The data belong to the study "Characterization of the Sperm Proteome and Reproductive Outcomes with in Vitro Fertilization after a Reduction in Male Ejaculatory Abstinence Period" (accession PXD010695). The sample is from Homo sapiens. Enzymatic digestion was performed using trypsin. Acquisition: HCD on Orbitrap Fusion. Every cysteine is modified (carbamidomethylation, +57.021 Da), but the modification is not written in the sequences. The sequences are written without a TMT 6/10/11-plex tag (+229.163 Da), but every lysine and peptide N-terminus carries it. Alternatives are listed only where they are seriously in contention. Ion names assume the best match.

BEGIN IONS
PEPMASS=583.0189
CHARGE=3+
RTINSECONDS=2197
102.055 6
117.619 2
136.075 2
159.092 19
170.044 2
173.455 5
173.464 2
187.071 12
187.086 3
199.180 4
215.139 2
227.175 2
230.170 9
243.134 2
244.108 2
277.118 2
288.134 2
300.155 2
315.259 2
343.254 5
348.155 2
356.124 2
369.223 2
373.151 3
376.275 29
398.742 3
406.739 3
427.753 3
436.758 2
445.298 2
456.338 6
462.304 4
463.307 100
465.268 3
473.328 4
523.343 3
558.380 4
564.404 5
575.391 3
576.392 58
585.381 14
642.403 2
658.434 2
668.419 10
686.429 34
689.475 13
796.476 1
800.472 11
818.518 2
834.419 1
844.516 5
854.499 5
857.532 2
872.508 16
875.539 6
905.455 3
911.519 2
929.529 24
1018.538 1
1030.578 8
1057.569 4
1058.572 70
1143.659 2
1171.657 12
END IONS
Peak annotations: 376.28: y1 +K | 463.31: y2 +S | 576.39: y3 +L | 689.48: y4 +L | 818.52: y5 +E | 875.54: y6 +G | 343.25: b1 +I | 456.34: b2 +L | 585.38: b3 +E | 686.43: b4 +T | 872.51: b5 +W | 929.53: b6 +G | 1058.57: b7 +E | 1171.66: b8 +L | 445.30: y2-H2O | 558.38: y3-H2O | 857.53: y6-H2O | 668.42: b4-H2O | 854.50: b5-H2O | 911.52: b6-H2O | 315.26: a1 | 658.43: a4 | 844.52: a5 | 1030.58: a7 | 1143.66: a8 | 187.07: internal GE | 199.18: internal LL-CO | 215.14: internal LE-CO | 227.18: internal LL | 243.13: internal LE | 244.11: internal WG | 288.13: internal TW | 300.16: internal GEL | 373.15: internal WGE | 102.06: imm(E) | 159.09: imm(W) | 230.17: intact tag
Best hit: ILETWGELLSK
How sure: 0.99
Mods: only the fixed ones
Elemental formula: C76[13C]8H137N15[15N]2O22
Calculated mass: 1746.0333 Da
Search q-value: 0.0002
From protein: Rab GTPase-activating protein 1 (RABGAP1, Q9Y3P9)
Neutral mass: 1746.035 Da
Order not fixed by the main ion series: none